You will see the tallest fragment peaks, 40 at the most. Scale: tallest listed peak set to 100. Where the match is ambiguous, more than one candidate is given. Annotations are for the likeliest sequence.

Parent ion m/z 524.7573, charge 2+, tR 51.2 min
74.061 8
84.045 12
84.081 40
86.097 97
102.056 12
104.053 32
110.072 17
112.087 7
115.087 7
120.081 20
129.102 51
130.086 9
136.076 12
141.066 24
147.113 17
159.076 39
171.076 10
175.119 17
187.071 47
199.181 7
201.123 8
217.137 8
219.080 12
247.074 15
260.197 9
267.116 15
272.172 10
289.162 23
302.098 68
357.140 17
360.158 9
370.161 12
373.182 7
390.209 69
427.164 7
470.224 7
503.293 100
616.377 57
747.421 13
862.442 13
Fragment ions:
  74.061 T immonium
  84.045 E-H2O immonium
  86.097 L/I immonium
  102.056 E immonium
  104.053 M immonium
  112.087 R-NH3 immonium
  159.076 a2
  175.119 y1
  187.071 b2
  219.080 internal DM-CO
  247.074 internal DM
  289.162 y3
  302.098 b3
  360.158 internal DML
  373.182 y4-NH3
  390.209 y4
  503.293 y5
  616.377 y6
  747.421 y7
  862.442 y8
Leading candidate: GEDMLITGGR
ID confidence: very strong, 99%
Other candidates: -
Mods: none | Elemental formula: C42H73N13O16S | Calculated mass: 1047.5019 Da | Matched intensity: 68% | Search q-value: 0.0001 | Order taken from the database: G1-E2

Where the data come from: Origin (species): Dicentrarchus labrax. Sample conditions: material: liver; time: 85 days of feeding. Cleavage enzyme: trypsin. The data come from Q Exactive.